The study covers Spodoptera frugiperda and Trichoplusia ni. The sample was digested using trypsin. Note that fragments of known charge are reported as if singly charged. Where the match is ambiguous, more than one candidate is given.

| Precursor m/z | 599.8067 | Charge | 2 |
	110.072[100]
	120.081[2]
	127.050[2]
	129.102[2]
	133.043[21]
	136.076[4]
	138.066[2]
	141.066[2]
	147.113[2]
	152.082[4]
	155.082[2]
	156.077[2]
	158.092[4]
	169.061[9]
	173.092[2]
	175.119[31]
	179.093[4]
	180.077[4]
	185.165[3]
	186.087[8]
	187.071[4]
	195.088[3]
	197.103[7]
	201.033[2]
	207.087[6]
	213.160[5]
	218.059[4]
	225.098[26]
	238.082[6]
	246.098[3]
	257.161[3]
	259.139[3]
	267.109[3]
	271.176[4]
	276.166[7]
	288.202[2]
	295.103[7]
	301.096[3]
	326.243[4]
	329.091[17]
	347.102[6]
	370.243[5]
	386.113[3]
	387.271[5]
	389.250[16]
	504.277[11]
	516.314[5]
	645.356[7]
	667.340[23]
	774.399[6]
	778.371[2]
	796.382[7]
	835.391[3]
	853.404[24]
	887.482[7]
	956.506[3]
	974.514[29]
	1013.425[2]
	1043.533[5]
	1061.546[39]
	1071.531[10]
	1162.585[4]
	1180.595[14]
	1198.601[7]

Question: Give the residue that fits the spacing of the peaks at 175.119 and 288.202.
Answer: The interval measures 113.083 and matches leucine or isoleucine (L/I), residue mass 113.084.

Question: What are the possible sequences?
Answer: HSSLEEEVIR (prob. 99%)

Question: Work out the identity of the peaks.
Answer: 110.072 is Imm-H, 158.092 is y1-NH3, 175.119 is y1, 185.165 is int. VI-CO, 197.103 is a2, 207.087 is b2-H2O, 213.160 is int. VI, 225.098 is b2, 271.176 is y2-NH3, 288.202 is y2, 370.243 is y3-NH3, 387.271 is y3, 516.314 is y4, 645.356 is y5, 774.399 is y6, 887.482 is y7, 956.506 is y8-H2O, 974.514 is y8, 1043.533 is y9-H2O, 1061.546 is y9, 1198.601 is parent

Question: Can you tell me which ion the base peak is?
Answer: mz=110.072; ion=Imm-H; description=the immonium ion of histidine

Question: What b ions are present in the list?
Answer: b2.